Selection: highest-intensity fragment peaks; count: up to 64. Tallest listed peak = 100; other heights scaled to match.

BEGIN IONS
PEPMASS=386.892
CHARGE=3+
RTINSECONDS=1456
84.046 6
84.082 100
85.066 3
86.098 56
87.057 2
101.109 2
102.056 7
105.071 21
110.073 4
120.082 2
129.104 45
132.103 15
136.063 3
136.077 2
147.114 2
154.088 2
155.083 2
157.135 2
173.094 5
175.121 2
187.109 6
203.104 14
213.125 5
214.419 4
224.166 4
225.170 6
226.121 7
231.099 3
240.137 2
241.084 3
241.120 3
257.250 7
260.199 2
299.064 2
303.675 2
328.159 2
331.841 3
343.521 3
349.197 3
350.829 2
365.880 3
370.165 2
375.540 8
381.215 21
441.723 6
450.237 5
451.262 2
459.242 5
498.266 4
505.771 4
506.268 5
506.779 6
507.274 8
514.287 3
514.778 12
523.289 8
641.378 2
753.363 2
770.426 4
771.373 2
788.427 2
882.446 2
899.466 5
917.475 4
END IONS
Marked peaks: y1 +L at 132.10; y2 +K at 260.20; y7^2+ at 451.26; b7 at 899.47; b7^2+ at 450.24; b8^2+ +K at 514.29; y8-H2O^2+ at 506.78; y8-NH3^2+ at 507.27; b2-H2O at 240.14; b2-NH3 at 241.12; b3-NH3 at 370.17; b5-NH3^2+ at 328.16; b7-NH3 at 882.45; b7-NH3^2+ at 441.72; b8-NH3^2+ at 505.77; a1 at 101.11; prec-NH3^3+ at 381.22; immonium E-H2O at 84.05; immonium K-NH3 at 84.08; immonium L/I at 86.10; immonium N at 87.06; immonium E at 102.06; b8-NH3^2+ M+1 at 506.27
Assignment: KEEERLNKL [very likely]
PTMs: none; Formula: C49H87N15O17; Theoretical neutral mass: 1157.6404 Da; Cleavages seen: 3 of 8; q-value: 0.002; Taxon: Homo sapiens; Residues the ladder does not order: K1-E2, E3-N7

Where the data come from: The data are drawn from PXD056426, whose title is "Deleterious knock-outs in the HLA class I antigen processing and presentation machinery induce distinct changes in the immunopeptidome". The sample is from Homo sapiens. The sample: strain: HAP1; material: cultured cells; extract: HLA class I immunopeptides (W6/32 immunoprecipitation). The peptides were measured without protease digestion. These are HCD spectra acquired on Q Exactive HF.